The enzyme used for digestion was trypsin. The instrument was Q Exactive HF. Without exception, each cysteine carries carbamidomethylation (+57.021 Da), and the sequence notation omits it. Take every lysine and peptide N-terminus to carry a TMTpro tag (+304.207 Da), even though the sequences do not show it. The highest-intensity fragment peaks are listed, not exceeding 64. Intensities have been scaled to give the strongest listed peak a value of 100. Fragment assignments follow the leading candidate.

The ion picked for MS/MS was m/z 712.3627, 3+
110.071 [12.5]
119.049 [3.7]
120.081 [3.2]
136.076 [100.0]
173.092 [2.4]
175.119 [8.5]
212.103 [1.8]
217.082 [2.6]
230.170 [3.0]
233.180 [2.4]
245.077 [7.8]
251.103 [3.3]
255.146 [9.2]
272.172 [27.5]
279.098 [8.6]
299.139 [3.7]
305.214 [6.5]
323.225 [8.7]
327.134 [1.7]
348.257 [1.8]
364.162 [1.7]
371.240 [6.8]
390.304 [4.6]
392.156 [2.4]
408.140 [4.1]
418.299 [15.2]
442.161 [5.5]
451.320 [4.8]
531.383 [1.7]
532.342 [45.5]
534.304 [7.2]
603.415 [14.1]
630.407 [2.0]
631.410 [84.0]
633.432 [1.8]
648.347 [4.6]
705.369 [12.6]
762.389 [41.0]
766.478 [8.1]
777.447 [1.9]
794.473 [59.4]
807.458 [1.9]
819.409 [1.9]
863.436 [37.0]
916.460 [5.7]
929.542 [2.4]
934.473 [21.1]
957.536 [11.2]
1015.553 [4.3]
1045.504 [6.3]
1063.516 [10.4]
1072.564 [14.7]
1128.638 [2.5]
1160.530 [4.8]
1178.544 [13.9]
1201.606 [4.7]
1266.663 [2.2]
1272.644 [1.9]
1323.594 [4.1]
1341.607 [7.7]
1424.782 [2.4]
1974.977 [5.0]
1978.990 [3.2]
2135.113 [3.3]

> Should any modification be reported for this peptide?
Yes, it carries deamidation on N6.

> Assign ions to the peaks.
175.119 [y1 +R], 272.172 [y2 +P], 371.240 [y3 +V], 534.304 [y4 +Y], 648.347 [y5 +N], 705.369 [y6 +G], 762.389 [y7 +G], 863.436 [y8 +T], 934.473 [y9 +A], 1063.516 [y10 +E], 1178.544 [y11 +N(deam)], 1341.607 [y12 +Y], 418.299 [b1 +I], 532.342 [b2 +N], 631.410 [b3 +V], 794.473 [b4 +Y], 957.536 [b5 +Y], 1072.564 [b6 +N(deam)], 1201.606 [b7 +E], 1272.644 [b8 +A], 255.146 [y2-NH3], 916.460 [y9-H2O], 1045.504 [y10-H2O], 1160.530 [y11-H2O], 1323.594 [y12-H2O], 777.447 [b4-NH3], 390.304 [a1], 603.415 [a3], 766.478 [a4], 929.542 [a5], 173.092 [internal AT], 217.082 [internal N(deam)E-CO], 245.077 [internal N(deam)E], 251.103 [internal YN(deam)-CO], 279.098 [internal YN(deam)], 299.139 [internal YY-CO], 327.134 [internal YY], 392.156 [internal GGNY], 408.140 [internal YN(deam)E], 442.161 [internal YYN(deam)], 136.076 [immonium Y], 305.214 [cleaved tag]

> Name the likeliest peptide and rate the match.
{"INVYYN(deam)EATGGNYVPR": "very strong, 99%"}

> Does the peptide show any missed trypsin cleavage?
No, none.

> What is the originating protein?
Tubulin beta chain (Tubb4a, A6KQR9), residues 47 to 62.

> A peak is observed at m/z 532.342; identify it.
What appears at m/z 532.342 is b2, namely the first 2 residues (IN), charge 1+.

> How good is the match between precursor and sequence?
Since the calculated m/z is 712.3625, the error works out to +0.3 ppm.